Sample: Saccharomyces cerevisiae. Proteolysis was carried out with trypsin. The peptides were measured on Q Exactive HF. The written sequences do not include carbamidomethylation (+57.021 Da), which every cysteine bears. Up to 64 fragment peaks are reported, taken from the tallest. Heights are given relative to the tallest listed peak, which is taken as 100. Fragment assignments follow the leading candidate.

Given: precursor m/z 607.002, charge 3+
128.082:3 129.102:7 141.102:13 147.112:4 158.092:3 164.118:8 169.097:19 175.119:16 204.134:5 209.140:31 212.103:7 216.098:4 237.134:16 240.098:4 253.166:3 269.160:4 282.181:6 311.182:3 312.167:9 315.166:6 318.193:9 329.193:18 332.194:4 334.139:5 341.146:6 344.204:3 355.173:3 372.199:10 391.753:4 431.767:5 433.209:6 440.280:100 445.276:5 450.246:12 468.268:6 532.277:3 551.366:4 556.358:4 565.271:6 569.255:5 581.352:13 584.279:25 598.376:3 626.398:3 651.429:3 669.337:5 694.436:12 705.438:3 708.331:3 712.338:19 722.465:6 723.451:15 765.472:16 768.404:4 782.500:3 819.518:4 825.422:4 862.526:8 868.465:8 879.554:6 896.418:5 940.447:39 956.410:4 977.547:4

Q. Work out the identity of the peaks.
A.
175.119 y1 +R
329.193 y3 +PG
598.376 y5 +LR
782.500 y7 +AI
391.753 y7++
879.554 y8 +P
440.280 y8++
216.098 b2 +TN
372.199 b3 +R
584.279 b5 +PD
712.338 b6 +Q
825.422 b7 +I
940.447 b8 +D
158.092 y1-NH3
311.182 y3-H2O
312.167 y3-NH3
468.268 y4-NH3
581.352 y5-NH3
694.436 y6-NH3
765.472 y7-NH3
862.526 y8-NH3
431.767 y8-NH3++
977.547 y9-NH3
355.173 b3-NH3
344.204 a3
141.102 int. PA-CO
169.097 int. PA
282.181 int. PAI
341.146 int. PDQ
551.366 int. PAILR
569.255 int. PDQID

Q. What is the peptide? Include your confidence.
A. {"TNRPDQIDPAILRPGR": 0.99}

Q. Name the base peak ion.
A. m/z: 440.280 | Ion: y8++ | Description: the last 8 residues (PAILRPGR), charge 2+

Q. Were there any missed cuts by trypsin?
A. No, none.

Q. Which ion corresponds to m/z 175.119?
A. The peak at m/z 175.119 is y1: the last residue (R), charge 1+.

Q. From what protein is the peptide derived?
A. Cell division control protein 48 (CDC48, P25694), residues 633 to 648.